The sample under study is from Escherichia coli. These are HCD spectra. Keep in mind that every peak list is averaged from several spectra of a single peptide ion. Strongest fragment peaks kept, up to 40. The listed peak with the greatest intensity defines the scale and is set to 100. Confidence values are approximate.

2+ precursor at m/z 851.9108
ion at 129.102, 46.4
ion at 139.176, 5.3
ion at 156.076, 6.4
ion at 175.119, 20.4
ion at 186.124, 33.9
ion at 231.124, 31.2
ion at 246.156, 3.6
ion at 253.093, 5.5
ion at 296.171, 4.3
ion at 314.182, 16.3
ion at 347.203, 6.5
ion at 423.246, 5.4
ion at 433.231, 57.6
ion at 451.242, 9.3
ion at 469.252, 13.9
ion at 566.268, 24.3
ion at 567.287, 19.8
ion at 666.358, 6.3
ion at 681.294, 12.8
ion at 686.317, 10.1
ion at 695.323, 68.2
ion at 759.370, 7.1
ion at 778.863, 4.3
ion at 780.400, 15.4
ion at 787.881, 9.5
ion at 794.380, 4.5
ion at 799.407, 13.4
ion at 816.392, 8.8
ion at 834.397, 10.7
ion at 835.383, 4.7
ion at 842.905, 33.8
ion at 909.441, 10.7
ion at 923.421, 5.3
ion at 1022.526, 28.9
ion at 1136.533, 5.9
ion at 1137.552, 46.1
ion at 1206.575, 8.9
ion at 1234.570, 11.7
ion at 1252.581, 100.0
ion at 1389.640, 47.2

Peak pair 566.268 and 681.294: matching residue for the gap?
Gap of 115.026 observed, consistent with residue mass 115.027 for aspartate (D).

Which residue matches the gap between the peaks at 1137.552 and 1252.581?
The spacing of 115.029 matches asparagine (N) with deamidation, whose residue mass is 115.027.

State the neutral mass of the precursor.
1701.807 Da [(m/z − 1.00728) × 2].

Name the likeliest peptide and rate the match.
#1 AGGKHN[Deamidated]DLENVGYTAR, 99%

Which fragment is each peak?
175.119 = y(1), 246.156 = y(2), 347.203 = y(3), 567.287 = y(5), 666.358 = y(6), 780.400 = y(7), 909.441 = y(8), 1022.526 = y(9), 1137.552 = y(10), 1252.581 = y(11), 1389.640 = y(12), 695.323 = y(12)++, 759.370 = y(13)++, 787.881 = y(14)++, 816.392 = y(15)++, 314.182 = b(4), 451.242 = b(5), 566.268 = b(6), 681.294 = b(7), 794.380 = b(8), 923.421 = b(9), 1136.533 = b(11), 1234.570 = y(11)-H2O, 686.317 = y(12)-H2O++, 296.171 = b(4)-H2O, 433.231 = b(5)-H2O, 423.246 = a(5), 842.905 = prec-H2O++, 186.124 = internal-GK, 253.093 = internal-HN[Deamidated]